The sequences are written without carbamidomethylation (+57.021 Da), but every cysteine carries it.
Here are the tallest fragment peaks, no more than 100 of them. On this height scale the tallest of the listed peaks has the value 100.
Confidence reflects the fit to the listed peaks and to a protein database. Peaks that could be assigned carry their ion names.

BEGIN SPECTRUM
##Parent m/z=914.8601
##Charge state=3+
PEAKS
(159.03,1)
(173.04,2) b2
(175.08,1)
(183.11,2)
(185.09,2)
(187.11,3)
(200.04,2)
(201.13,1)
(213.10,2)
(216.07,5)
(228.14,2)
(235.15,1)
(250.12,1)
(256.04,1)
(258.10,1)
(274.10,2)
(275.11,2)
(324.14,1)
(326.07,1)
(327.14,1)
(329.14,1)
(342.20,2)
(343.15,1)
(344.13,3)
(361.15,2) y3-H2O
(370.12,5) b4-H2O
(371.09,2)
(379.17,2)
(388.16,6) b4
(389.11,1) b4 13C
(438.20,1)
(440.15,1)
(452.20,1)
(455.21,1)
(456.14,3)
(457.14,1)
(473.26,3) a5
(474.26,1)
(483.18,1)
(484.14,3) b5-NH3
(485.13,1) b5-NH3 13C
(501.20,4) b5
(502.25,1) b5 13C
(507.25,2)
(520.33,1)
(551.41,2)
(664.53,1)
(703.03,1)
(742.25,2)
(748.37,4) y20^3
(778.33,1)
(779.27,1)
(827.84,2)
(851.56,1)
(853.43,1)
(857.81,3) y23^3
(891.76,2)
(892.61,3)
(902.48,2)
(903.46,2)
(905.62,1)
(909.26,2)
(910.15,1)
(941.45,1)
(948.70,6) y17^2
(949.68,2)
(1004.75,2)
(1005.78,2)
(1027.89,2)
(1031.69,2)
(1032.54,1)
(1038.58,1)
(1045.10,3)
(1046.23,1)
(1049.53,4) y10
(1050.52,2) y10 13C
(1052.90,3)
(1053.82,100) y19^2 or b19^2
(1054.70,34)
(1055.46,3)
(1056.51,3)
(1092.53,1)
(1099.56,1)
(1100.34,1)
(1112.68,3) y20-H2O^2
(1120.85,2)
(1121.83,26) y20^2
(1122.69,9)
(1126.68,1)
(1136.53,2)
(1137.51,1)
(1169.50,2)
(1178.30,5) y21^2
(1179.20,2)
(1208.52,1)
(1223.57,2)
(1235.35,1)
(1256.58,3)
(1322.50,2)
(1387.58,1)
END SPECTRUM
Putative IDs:
  GDTNIK[Label:13C(6)15N(2)]PILQVINIR[Label:13C(6)15N(4)]PITTGNSPPR[Label:13C(6)15N(4)] | 99%
Share of listed intensity explained: 51% | Bonds covered: 5 of 24 | Protein match: Replication protein A 70 kDa DNA-binding subunit (RPA1, P27694) | Taxon: Homo sapiens | Neutral mass: 2741.558 Da | Residues whose order the peaks leave open: G1-D2, T3-N4, K6-I8, L9-R15, P16-R25

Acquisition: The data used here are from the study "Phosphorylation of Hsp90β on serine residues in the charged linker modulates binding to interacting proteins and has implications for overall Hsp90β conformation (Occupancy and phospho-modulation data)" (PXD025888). The specimen is from Homo sapiens. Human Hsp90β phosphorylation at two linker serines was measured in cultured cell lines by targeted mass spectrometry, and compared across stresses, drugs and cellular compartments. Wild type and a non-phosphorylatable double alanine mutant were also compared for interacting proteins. Run on Orbitrap Fusion. Fragment masses are of low resolution, good to about 0.5 m/z.